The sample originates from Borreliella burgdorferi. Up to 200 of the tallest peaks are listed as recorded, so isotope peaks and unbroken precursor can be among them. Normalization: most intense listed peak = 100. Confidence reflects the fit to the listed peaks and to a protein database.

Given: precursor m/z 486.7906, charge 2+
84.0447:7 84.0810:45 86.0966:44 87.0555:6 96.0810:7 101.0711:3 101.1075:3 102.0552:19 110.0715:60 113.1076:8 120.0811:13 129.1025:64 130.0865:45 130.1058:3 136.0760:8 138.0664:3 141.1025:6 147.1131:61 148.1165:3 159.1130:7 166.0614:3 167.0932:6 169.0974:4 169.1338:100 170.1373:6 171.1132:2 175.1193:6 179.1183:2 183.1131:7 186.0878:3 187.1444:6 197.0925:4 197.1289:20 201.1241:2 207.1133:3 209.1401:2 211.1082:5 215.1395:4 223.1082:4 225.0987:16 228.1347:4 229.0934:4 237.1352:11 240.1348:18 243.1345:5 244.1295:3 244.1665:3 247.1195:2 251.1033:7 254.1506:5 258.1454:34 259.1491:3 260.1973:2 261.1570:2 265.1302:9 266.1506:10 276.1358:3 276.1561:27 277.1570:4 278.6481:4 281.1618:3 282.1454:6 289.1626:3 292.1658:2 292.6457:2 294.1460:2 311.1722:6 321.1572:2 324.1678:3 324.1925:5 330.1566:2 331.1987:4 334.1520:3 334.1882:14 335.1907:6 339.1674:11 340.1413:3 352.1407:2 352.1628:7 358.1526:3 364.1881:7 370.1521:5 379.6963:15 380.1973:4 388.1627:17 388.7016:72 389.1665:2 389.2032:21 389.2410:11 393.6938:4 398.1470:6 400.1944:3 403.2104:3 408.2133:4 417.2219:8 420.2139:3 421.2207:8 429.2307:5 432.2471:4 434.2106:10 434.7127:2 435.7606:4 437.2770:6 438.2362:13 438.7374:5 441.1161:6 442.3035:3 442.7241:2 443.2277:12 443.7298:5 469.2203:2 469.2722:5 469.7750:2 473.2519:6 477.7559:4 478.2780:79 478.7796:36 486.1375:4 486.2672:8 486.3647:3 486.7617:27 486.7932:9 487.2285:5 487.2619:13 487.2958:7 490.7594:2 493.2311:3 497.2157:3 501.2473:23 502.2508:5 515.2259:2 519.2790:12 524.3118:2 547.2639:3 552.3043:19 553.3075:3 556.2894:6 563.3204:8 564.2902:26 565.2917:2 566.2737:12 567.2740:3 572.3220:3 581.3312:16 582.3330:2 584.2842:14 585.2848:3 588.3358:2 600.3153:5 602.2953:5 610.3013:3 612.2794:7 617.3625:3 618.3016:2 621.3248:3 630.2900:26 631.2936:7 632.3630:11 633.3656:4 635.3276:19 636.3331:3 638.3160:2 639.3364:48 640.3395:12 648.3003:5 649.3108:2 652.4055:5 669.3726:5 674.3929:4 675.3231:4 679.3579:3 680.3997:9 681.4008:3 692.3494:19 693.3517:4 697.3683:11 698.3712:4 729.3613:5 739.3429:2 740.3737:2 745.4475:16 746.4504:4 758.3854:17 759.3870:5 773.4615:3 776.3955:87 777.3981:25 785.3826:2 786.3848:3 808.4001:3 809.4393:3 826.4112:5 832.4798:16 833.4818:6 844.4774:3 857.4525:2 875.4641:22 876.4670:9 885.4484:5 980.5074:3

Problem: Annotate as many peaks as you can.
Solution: {"478.2780": "precursor-NH3^2+", "129.1025": "y1-H2O", "147.1131": "y1", "84.0810": "immonium K-NH3", "130.0865": "y1-NH3", "86.0966": "immonium L/I", "478.7796": "precursor-NH3^2+ 13C", "258.1454": "y2-H2O", "276.1561": "y2", "102.0552": "immonium E", "745.4475": "y6", "519.2790": "y4", "632.3630": "y5", "486.7932": "precursor^2+", "680.3997": "b6-NH3", "84.0447": "immonium E-H2O", "487.2958": "precursor^2+ 13C", "437.2770": "b4-NH3", "87.0555": "immonium N", "324.1925": "b3-NH3", "211.1082": "b2-NH3", "277.1570": "y2 13C", "746.4504": "y6 13C", "228.1347": "b2", "633.3656": "y5 13C", "130.1058": "y1-H2O 13C", "101.1075": "immonium K", "809.4393": "b7-NH3", "259.1491": "y2-H2O 13C", "148.1165": "y1 13C", "681.4008": "b6-NH3 13C"}

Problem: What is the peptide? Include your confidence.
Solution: LNLIKN[Deamidated]EK
How sure: confident, 98%
Could also be: none in contention